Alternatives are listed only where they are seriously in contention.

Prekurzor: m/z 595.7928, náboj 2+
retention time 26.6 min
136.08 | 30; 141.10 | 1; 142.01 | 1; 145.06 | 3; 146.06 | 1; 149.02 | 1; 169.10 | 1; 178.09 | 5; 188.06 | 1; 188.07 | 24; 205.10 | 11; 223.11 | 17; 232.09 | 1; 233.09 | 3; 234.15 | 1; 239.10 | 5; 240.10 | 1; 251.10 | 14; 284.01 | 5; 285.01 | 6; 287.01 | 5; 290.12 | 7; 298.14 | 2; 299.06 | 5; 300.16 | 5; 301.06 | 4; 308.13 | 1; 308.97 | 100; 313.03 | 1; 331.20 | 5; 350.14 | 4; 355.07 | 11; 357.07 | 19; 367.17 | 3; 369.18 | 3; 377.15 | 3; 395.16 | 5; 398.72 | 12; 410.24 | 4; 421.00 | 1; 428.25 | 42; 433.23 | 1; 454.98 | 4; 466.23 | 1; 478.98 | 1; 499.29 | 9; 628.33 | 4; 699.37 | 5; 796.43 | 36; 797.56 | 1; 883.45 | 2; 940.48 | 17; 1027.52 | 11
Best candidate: YSGSPAEAPPSK
Estimated confidence: high
Formula: C52H79N13O19 | Precursor error: +8.0 ppm | Bonds covered: 10 of 11 | Species: Homo sapiens | Measured neutral mass: 1189.571 Da | Stretches of unproven order: S11-K12
Matched peaks:
| m/z | ion |
|---|---|
| 136.08 | Imm-Y |
| 141.10 | PA-CO internal |
| 145.06 | SG internal |
| 169.10 | PA internal |
| 223.11 | a2 |
| 232.09 | SGS internal |
| 233.09 | b2-H2O |
| 234.15 | y2 |
| 251.10 | b2 |
| 290.12 | b3-H2O |
| 298.14 | PAE internal |
| 308.13 | b3 |
| 331.20 | y3 |
| 367.17 | a4 |
| 369.18 | PAEA internal |
| 377.15 | b4-H2O |
| 395.16 | b4 |
| 398.72 | y8++ |
| 410.24 | y4-H2O |
| 428.25 | y4 |
| 433.23 | y9-H2O++ |
| 466.23 | PAEAP internal |
| 499.29 | y5 |
| 628.33 | y6 |
| 699.37 | y7 |
| 796.43 | y8 |
| 883.45 | y9 |
| 940.48 | y10 |
| 1027.52 | y11 |

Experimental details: The sample derives from Homo sapiens. Ions fragmented via HCD.